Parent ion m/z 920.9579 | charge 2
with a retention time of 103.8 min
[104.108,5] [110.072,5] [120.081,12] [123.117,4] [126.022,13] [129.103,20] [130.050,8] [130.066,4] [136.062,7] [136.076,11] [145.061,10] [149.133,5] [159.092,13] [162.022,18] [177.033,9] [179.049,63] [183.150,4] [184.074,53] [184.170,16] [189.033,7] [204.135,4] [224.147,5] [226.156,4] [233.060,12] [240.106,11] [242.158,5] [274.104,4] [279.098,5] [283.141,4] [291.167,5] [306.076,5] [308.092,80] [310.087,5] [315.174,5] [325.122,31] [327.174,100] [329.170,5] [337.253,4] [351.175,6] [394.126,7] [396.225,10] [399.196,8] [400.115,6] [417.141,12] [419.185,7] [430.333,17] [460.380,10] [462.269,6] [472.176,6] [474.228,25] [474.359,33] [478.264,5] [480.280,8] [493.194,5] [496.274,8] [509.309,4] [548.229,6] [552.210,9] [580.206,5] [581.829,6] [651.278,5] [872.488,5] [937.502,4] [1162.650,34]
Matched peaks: y1-H2O = 129.103, Y immonium = 136.076, W immonium = 159.092, y2 = 204.135, y3 = 291.167, b3 = 417.141, a4 = 552.210, b4 = 580.206, y10²⁺ = 581.829, y8 = 937.502, y10 = 1162.650
Sequences that fit:
1. WDDYVPKLYEQLSGK - 90%
Chemical formula: C86H125N19O26
Monoisotopic mass: 1839.9043 Da
Share of listed intensity explained: 15%
Bond coverage: 6 of 14
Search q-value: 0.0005
Taxon: Mus musculus
Observed mass: 1839.901 Da
Residues whose order the peaks leave open: W1-D3, P6-K7, L8-L12, G14-K15

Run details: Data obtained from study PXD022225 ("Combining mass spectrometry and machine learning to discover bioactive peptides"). The analysed material came from Mus musculus. Conditions of this sample: material: liver; strain: C57BL/KS; genotype: Lepr db/+; health: lean control; time: age 15 weeks. Sample preparation did not include digestion with a protease. Fragmentation | HCD.